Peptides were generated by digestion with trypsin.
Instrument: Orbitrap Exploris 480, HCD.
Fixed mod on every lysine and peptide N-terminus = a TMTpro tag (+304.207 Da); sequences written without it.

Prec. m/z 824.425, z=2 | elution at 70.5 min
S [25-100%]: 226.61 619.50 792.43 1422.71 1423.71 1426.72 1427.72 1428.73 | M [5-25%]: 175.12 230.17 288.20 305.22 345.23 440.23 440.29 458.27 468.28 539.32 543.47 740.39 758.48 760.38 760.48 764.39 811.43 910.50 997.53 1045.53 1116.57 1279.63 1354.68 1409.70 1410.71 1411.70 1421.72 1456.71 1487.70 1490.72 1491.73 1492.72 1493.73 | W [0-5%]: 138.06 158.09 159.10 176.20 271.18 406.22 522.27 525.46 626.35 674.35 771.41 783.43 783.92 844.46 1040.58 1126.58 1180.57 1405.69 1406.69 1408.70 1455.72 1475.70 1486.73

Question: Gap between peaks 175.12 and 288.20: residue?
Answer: Observed difference: 113.08. Matching residue: leucine or isoleucine (L/I). Residue mass: 113.08.

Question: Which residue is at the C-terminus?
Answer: Arginine, written R.

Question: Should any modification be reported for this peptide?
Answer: Yes, report oxidation on M10.

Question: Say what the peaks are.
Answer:
* 175.12 = y1 +R
* 288.20 = y2 +I
* 522.27 = y4 +SM[Oxidation]
* 1180.57 = y11
* 468.28 = b1 +Y
* 539.32 = b2 +A
* 626.35 = b3 +S
* 740.39 = b4 +N
* 811.43 = b5 +A
* 910.50 = b6 +V
* 997.53 = b7 +S
* 1126.58 = b8 +E
* 158.09 = y1-NH3
* 271.18 = y2-NH3
* 458.27 = y4-CH4SO
* 674.35 = y6-CH4SO
* 844.46 = y8-CH4SO
* 1045.53 = y10-CH4SO
* 1116.57 = y11-CH4SO
* 1455.72 = b11-H2O
* 1456.71 = b11-NH3
* 440.29 = a1
* 792.43 = prec-CH4SO²⁺
* 305.22 = tag ion

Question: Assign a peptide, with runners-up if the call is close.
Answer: YASNAVSESM[Oxidation]IR
How sure: high, 99%

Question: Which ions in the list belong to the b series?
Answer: b1, b2, b3, b4, b5, b6, b7 and b8.

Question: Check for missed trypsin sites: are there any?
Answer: None present.

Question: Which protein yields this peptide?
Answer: Aspartyl aminopeptidase (Dnpep, Q9Z2W0), residues 379 to 390 (shared; other genes: 1).

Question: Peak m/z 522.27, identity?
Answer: Identity of m/z 522.27: y4 - the last 4 residues (SMIR), charge 1+.